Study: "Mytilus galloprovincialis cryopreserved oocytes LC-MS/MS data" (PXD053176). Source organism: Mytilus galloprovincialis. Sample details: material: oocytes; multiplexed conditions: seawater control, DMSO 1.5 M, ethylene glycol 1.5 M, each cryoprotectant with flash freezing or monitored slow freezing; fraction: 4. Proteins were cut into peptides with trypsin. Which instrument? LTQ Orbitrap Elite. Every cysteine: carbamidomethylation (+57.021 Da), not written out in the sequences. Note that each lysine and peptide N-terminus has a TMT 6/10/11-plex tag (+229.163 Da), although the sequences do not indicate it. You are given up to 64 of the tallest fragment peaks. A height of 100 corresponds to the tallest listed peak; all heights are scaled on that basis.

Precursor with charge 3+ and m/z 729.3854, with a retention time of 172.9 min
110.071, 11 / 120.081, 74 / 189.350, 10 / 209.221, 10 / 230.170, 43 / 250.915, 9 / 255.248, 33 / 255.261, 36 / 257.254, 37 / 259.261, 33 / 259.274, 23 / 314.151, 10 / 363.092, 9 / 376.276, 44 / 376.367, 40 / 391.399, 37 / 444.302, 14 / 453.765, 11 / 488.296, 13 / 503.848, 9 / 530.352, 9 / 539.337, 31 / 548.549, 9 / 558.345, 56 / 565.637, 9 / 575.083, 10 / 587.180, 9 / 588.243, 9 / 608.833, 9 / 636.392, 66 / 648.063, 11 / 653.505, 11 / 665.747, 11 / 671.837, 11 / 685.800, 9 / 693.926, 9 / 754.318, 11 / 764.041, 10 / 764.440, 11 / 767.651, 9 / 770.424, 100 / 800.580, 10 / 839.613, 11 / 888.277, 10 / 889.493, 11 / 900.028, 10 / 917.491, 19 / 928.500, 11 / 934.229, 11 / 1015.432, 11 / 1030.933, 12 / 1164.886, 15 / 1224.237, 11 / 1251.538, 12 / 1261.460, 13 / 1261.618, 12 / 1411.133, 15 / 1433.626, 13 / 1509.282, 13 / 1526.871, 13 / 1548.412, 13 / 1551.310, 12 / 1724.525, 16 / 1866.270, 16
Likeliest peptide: ITNPDFFEDLEPYK (0.99)
PTMs: only the fixed ones | Formula: C97[13C]8H154N18[15N]2O30 | Calculated mass: 2185.1349 Da | Precursor error: -0.2 ppm | Explained intensity: 38% | Backbone bonds with an ion: 7 of 13 | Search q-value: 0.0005 | Protein: Calnexin (MGAL_10B072032, A0A8B6F1Q0) | Residues: 215-228 | Organism: Mytilus galloprovincialis
Peak assignments: 770.424 -> b5 | 120.081 -> F immonium | 636.392 -> y3 | 558.345 -> b3 | 376.276 -> y1 | 230.170 -> whole tag | 539.337 -> y2 | 917.491 -> b6 | 444.302 -> b2 | 889.493 -> a6 | 530.352 -> a3